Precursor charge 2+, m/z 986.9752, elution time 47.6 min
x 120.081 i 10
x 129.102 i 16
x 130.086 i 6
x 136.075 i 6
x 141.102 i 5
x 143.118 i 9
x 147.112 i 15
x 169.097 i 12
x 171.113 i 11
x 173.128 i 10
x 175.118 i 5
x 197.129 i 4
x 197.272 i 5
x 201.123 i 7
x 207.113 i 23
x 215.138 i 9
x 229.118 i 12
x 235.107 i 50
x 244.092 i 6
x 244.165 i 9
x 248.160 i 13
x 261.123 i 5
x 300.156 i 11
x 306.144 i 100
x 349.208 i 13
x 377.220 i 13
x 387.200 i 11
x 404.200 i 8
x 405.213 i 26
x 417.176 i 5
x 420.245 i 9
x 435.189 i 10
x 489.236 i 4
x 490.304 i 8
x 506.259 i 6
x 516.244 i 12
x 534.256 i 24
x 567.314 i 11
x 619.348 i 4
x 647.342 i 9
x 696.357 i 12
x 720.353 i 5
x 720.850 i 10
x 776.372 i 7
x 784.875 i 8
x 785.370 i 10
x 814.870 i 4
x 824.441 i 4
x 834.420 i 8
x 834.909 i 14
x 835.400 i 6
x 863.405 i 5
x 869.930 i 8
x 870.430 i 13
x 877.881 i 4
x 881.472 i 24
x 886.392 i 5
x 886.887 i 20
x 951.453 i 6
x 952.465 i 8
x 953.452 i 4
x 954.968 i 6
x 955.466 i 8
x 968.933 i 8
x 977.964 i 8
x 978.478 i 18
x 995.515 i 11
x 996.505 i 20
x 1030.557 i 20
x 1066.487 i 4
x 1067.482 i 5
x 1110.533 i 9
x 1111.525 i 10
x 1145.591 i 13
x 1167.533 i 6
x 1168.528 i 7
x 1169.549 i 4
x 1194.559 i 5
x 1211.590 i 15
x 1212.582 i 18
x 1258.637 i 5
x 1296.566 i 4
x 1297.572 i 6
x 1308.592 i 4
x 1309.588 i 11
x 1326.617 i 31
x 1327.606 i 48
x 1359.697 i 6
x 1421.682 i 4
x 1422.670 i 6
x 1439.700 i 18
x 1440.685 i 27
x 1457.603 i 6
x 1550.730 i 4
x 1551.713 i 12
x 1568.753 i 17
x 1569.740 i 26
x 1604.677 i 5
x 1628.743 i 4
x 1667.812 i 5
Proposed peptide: SFAVEIDTDNGKEFATTK
Confidence: 0.99
PTMs: none
Chemical formula: C86H133N21O32
Error: -3.4 ppm
Matched intensity: 57%
Backbone bonds with an ion: 15 of 17
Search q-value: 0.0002
Residues the ladder does not order: S1-F2, G11-K12
Fragment matches:
120.081	immonium F
129.102	y1-H2O
130.086	y1-NH3
143.118	int AV-CO
147.112	y1
171.113	int AV
201.123	int VE-CO
207.113	a2
229.118	int VE
235.107	b2
248.160	y2
300.156	int AVE
306.144	b3
349.208	y3
377.220	a4
387.200	b4-H2O
405.213	b4
420.245	y4
506.259	a5
516.244	b5-H2O
534.256	b5
567.314	y5
619.348	a6
647.342	b6
696.357	y6
720.353	y13++
784.875	y14++
785.370	y14++ isotope
869.930	y16++
870.430	y16++ isotope
881.472	y8
977.964	precursor-H2O++
995.515	y9
1110.533	y10
1194.559	y11-NH3
1211.590	y11
1309.588	y12-NH3
1326.617	y12
1421.682	y13-H2O
1422.670	y13-NH3
1439.700	y13
1550.730	y14-H2O
1551.713	y14-NH3
1568.753	y14
1667.812	y15

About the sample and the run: For digestion, trypsin was used. The data were collected using HCD fragmentation.